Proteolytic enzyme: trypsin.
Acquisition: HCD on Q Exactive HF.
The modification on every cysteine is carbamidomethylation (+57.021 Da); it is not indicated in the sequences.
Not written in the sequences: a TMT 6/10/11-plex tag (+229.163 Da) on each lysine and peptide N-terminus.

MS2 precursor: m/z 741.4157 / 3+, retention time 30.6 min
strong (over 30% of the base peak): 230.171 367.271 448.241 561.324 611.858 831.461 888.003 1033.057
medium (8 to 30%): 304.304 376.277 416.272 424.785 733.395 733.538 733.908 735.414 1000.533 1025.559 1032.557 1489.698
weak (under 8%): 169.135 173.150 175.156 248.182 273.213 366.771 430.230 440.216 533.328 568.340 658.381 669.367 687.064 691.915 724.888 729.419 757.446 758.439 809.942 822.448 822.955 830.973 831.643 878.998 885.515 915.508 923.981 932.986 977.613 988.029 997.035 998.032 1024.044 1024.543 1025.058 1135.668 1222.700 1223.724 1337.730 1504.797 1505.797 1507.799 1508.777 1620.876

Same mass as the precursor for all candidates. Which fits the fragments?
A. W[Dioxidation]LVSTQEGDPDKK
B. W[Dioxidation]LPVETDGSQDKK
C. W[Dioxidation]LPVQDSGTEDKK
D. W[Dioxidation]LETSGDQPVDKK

Candidate C, W[Dioxidation]LPVQDSGTEDKK. The b and y ions that match come to 10 for A, 13 for B, 22 for C and 10 for D.

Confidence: highly likely, 90%
Identified fragments: y11^2+ 831.461, b1 448.241, b2 561.324, y2^2+ 367.271, y7^2+ 611.858, whole tag 230.171, y12^2+ 888.003, b6 1000.533, precursor-H2O^3+ 735.414, y3-NH3^2+ 416.272, y1 376.277, b11 1489.698, y9^2+ 733.395, y2 733.538, y3^2+ 424.785, y6^2+ 568.340, b4 757.446, y8^2+ 669.367, y7 1222.700, b5 885.515, y11-NH3^2+ 822.955, y6 1135.668, int PVQD 440.216, y8 1337.730, y4 977.613, y11-H2O^2+ 822.448, y12-H2O^2+ 878.998, b3 658.381, a2 533.328, b12^2+ 923.981, y9-NH3^2+ 724.888